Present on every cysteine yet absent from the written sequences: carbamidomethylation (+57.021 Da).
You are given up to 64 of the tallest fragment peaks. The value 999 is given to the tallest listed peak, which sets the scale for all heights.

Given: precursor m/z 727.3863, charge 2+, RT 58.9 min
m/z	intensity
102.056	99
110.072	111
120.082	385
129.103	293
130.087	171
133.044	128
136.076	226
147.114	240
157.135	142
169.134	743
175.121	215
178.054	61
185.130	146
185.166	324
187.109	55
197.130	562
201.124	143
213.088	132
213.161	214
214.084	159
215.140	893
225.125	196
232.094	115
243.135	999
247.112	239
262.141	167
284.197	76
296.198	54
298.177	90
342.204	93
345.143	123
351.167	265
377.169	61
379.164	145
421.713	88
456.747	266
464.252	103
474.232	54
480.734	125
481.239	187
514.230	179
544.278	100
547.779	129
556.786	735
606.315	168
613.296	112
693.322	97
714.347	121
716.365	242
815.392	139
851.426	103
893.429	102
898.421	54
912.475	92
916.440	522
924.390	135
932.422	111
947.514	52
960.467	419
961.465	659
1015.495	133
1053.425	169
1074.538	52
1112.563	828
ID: EIVPVTTTVHDDK
Match probability: 99%
Next best: none
Modifications: none | Molecular formula: C63H104N16O23 | Calculated monoisotopic mass: 1452.7460 Da | Intensity explained: 59% | Bond coverage: 10 of 12 | Source protein: 3-ketoacyl-CoA thiolase, peroxisomal (ACAA1, P09110) | Precursor neutral mass: 1452.758 Da | Order not fixed by the main ion series: E1-I2, P4-V5
Fragment assignments:
102.056	99	a1
110.072	111	Imm-H
120.082	385	unknown
129.103	293	y1-H2O
130.087	171	y1-NH3
133.044	128	unknown
136.076	226	unknown
147.114	240	y1
157.135	142	unknown
169.134	743	int. VP-CO
175.121	215	unknown
178.054	61	unknown
185.130	146	unknown
185.166	324	int. IV-CO
187.109	55	unknown
197.130	562	int. VP
201.124	143	int. VT
213.088	132	unknown
213.161	214	int. IV
214.084	159	unknown
215.140	893	a2
225.125	196	b2-H2O
232.094	115	unknown
243.135	999	b2
247.112	239	unknown
262.141	167	y2
284.197	76	unknown
296.198	54	int. VPV
298.177	90	int. PVT
342.204	93	b3
345.143	123	unknown
351.167	265	unknown
377.169	61	y3
379.164	145	unknown
421.713	88	unknown
456.747	266	unknown
464.252	103	unknown
474.232	54	unknown
480.734	125	unknown
481.239	187	unknown
514.230	179	y4
544.278	100	unknown
547.779	129	y10-H2O^2+
556.786	735	y10^2+
606.315	168	y11^2+
613.296	112	y5
693.322	97	unknown
714.347	121	y6
716.365	242	unknown
815.392	139	y7
851.426	103	unknown
893.429	102	unknown
898.421	54	y8-H2O
912.475	92	unknown
916.440	522	y8
924.390	135	unknown
932.422	111	unknown
947.514	52	unknown
960.467	419	unknown
961.465	659	unknown
1015.495	133	unknown
1053.425	169	unknown
1074.538	52	unknown
1112.563	828	y10

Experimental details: The sample derives from Homo sapiens. Conditions of this sample: method: Q Exactive, LC-MS/MS. The method of fragmentation was HCD.